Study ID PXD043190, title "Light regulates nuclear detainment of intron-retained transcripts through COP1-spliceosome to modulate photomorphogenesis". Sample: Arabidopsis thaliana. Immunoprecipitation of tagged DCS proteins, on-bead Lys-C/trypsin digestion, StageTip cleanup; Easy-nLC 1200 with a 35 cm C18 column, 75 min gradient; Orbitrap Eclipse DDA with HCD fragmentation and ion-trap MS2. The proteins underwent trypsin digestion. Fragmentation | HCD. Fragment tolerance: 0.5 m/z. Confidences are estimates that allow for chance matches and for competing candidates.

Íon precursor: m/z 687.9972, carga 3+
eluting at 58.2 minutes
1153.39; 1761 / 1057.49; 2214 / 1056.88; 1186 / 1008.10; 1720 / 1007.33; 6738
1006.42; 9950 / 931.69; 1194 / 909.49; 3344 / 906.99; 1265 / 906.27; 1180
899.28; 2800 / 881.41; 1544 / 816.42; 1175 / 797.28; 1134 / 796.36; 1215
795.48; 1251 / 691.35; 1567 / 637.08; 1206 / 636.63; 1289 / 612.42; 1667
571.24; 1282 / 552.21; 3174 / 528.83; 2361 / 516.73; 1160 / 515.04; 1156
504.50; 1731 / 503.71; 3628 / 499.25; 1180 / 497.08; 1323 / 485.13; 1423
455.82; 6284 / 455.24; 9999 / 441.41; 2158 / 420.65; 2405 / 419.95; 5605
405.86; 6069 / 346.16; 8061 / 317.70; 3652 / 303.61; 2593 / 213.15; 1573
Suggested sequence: GRPEGHGFAFPDLEFGSGGK
Confidence in the match: probable
Modifications: none
Chemical formula: C93H132N26O28
Monoisotopic mass: 2060.9704 Da
Mass error: -0.3 ppm
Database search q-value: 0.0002
Measured neutral mass: 2060.970 Da
Peaks accounted for:
ion	m/z
y6	552.21
y10	1006.42
y10++	503.71
b5	497.08
b6++	317.70
b7++	346.16
b8++	419.95
b10++	528.83
a9	881.41
b9++ or y9++	455.24
b7 or b13++	691.35
y9 or b9	909.49
y11 or b11	1153.39
y10 isotope	1007.33